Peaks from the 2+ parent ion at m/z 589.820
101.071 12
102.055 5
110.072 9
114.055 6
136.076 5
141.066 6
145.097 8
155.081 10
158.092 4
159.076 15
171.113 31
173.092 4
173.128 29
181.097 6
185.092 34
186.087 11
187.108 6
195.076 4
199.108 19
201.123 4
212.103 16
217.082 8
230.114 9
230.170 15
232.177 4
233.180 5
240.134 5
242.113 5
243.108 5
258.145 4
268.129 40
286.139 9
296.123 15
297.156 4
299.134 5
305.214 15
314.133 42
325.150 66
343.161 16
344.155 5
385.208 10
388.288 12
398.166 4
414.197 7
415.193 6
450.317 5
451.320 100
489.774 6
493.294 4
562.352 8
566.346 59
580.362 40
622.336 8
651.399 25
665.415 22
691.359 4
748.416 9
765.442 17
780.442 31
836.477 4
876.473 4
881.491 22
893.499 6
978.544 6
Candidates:
#1 (+42.01)-AATGANAEK(+304.21), 99%
Molecular formula: C43[13C]7H84N12[15N]2O18 | Calculated monoisotopic mass: 1177.6264 Da | Explained intensity: 54% | Bond coverage: 8 of 8 | Source protein: Uridine phosphorylase 1 (UPP1, Q16831) | Organism: Homo sapiens | Precursor neutral mass: 1177.625 Da | Residues whose order the peaks leave open: none
Matched peaks: y1+ 451.320; y2+ 580.362; y3+ 651.399; y4+ 765.442; y5+ 836.477; y6+ 893.499; b1+ 114.055; b2+ 185.092; b3+ 286.139; b4+ 343.161; b5+ 414.197; y2-H2O+ 562.352; y4-NH3+ 748.416; y6-NH3+ 876.473; b3-H2O+ 268.129; b4-H2O+ 325.150; a3+ 258.145; internal TG-H2O 141.066; internal AT-CO 145.097; internal AT-H2O 155.081; internal AN-CO 158.092; internal TG 159.076; internal AT 173.092; internal AN 186.087; internal ATG-H2O 212.103; internal ATG 230.114; internal GAN 243.108; internal TGAN 344.155; imm(E) 102.055; tag ion 305.214

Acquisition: Material from Homo sapiens was analysed. Experimental condition: strain: PC3; fraction: 18. Protein cleavage by trypsin. MS instrument: Q Exactive | fragmentation: HCD.